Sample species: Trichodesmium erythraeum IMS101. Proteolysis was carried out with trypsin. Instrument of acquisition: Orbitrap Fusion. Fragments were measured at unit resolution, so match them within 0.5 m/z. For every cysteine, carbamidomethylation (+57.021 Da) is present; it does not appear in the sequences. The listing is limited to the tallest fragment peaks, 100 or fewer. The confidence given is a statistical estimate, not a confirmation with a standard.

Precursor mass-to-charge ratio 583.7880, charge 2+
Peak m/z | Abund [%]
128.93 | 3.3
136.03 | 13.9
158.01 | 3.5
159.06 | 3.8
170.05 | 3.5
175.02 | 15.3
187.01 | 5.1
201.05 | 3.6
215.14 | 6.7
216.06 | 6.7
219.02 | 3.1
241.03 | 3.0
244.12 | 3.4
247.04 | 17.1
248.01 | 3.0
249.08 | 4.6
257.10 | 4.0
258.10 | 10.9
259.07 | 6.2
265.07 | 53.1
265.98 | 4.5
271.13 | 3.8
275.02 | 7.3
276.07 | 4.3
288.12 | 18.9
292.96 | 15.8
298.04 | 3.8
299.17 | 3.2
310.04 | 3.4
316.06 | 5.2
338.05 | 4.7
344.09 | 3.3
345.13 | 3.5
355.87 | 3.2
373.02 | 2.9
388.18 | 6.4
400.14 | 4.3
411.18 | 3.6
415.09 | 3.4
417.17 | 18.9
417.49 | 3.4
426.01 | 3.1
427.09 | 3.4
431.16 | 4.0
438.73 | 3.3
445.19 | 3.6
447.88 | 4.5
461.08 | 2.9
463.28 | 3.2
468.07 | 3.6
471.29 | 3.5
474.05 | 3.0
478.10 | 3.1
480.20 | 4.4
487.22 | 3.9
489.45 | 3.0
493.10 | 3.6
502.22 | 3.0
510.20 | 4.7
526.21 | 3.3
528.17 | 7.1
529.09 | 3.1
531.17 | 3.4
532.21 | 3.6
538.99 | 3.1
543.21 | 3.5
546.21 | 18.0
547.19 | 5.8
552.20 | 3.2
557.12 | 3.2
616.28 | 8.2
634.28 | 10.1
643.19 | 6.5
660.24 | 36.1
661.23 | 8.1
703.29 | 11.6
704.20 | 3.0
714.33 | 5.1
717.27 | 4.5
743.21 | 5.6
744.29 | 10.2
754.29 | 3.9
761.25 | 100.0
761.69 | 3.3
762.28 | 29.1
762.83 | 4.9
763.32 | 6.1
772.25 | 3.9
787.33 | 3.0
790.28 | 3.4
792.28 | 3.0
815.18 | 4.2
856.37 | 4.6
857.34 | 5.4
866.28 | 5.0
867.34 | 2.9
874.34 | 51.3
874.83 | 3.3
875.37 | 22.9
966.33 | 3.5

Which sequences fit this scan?
EYLTNEELR
Estimated probability: 0.99

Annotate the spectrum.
{"175.02": "y1", "288.12": "y2", "417.17": "y3", "546.21": "y4", "660.24": "y5", "761.25": "y6", "874.34": "y7", "292.96": "b2", "158.01": "y1-17", "271.13": "y2-17", "400.14": "y3-17", "528.17": "y4-18", "643.19": "y5-17", "744.29": "y6-17", "856.37": "y7-18", "857.34": "y7-17", "275.02": "b2-18", "388.18": "b3-18", "265.07": "a2", "136.03": "Y immonium", "547.19": "y4 13C", "661.23": "y5 13C"}

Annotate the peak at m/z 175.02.
m/z 175.02 is identified as y1, representing the last residue (R), charge 1+.